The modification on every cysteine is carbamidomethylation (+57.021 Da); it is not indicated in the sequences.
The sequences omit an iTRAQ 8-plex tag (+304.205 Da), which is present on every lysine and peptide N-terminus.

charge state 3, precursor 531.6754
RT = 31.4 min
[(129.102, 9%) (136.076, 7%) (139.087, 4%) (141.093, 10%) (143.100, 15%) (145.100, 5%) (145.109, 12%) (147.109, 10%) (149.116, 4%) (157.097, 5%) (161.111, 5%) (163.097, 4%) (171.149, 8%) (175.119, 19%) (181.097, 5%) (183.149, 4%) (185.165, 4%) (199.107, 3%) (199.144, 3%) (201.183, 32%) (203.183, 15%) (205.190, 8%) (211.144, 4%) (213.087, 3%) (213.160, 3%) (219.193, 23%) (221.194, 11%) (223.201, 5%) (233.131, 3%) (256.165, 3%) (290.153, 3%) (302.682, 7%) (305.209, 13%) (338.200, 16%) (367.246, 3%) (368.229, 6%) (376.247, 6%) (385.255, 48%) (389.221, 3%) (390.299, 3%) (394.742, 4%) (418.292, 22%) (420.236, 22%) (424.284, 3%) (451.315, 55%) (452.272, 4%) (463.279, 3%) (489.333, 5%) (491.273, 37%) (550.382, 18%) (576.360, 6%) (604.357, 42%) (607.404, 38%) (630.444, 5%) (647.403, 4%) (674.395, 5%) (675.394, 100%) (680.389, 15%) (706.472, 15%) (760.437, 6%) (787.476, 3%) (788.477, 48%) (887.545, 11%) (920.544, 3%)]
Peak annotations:
m/z 675.39: b(4)
m/z 451.32: y(1)
m/z 788.48: b(5)
m/z 604.36: b(3)
m/z 607.40: y(3)
m/z 491.27: b(2)
m/z 420.24: b(1)
m/z 550.38: y(2)
m/z 706.47: y(4)
m/z 305.21: intact tag
m/z 887.55: b(6)
m/z 129.10: int. VG-CO
m/z 171.15: int. VV-CO
m/z 576.36: a(3)
m/z 157.10: int. VG
m/z 185.17: int. IV-CO
m/z 647.40: a(4)
m/z 199.14: int. VV
m/z 256.17: int. AIA
m/z 463.28: a(2)
m/z 213.16: int. IV
Possible peptides: {"DAIAIVVGVK": 0.99}
Modified residues: only the fixed ones | Monoisotopic mass: 1592.0123 Da | Precursor mass error: -4.9 ppm | Bonds covered: 9 of 9 | Protein match: Phosphate-binding protein PstS homolog (MAE_32380, B0JLN6) | Position in protein: 157-166 | Species: Microcystis aeruginosa | Measured neutral mass: 1592.004 Da | Stretches of unproven order: none

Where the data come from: Sample from Microcystis aeruginosa. Sample conditions: strain: FACHB-905; material: cells; medium: BG-11 with varied phosphorus; time: 7 days; mixed conditions: phosphorus 5.4 mg/L (2 replicates), 0.054 mg/L (3 replicates), 0 mg/L (3 replicates); fraction: SCX fraction 5. The proteins were cleaved with trypsin. Tandem mass spectra were obtained on Q Exactive HF by means of HCD fragmentation.